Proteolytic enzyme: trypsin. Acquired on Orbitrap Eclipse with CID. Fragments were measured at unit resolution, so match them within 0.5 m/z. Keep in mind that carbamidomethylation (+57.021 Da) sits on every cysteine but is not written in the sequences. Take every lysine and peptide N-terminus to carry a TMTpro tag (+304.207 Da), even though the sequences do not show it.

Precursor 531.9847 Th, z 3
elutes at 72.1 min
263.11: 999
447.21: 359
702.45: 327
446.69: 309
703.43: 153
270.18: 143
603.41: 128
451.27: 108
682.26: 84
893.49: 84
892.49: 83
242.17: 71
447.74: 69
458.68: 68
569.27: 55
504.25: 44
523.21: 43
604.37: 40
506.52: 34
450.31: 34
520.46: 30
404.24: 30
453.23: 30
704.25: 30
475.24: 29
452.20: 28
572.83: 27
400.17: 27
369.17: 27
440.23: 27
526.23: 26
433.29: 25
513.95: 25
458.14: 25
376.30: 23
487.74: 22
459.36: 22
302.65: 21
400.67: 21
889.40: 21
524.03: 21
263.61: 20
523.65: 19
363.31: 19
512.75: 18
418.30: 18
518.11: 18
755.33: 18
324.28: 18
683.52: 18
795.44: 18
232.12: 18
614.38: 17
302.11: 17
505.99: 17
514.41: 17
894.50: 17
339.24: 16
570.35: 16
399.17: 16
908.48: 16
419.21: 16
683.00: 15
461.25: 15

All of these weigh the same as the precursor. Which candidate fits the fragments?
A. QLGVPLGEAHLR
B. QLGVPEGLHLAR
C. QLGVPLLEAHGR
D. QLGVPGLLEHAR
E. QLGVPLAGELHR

Candidate C.

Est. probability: 0.99
Assigned peaks: 369.17 y3 | 433.29 b1 | 440.23 y4 | 447.21 y8 2+ | 569.27 y5 | 570.35 y5 isotope | 603.41 b3 | 682.26 y6 | 702.45 b4 | 703.43 b4 isotope | 795.44 y7 | 892.49 y8